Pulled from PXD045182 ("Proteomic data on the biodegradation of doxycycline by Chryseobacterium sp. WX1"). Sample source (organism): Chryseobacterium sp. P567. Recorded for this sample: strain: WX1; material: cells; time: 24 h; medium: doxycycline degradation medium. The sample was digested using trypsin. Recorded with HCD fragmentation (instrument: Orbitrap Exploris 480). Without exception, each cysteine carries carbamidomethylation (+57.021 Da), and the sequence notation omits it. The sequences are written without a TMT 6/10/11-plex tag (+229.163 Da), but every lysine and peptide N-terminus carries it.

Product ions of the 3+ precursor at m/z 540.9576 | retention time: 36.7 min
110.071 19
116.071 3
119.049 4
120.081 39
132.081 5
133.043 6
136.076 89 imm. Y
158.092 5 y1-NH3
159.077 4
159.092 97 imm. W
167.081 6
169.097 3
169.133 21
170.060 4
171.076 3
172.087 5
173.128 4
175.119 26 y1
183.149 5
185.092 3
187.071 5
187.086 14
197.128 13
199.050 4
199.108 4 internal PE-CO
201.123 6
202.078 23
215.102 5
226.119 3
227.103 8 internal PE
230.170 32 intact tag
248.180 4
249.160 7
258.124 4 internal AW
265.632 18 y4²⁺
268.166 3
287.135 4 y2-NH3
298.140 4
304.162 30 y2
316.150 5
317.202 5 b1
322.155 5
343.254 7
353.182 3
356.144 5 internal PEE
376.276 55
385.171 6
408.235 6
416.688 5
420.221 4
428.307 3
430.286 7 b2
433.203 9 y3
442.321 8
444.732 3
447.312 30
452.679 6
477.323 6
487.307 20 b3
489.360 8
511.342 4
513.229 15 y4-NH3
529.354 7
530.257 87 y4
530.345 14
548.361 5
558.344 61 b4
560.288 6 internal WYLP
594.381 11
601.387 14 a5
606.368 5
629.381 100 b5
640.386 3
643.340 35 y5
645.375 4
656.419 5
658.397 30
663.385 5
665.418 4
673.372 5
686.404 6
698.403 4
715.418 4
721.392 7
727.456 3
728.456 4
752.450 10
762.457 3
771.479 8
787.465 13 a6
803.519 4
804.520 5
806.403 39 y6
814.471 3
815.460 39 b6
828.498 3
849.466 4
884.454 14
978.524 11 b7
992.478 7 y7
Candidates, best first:
- SLGAAWYLPEER - almost certain, 99%
Theoretical neutral mass: 1619.8510 Da | Precursor mass error: -0.0 ppm | Matched intensity: 58% | Observed mass: 1619.851 Da | Stretches of unproven order: none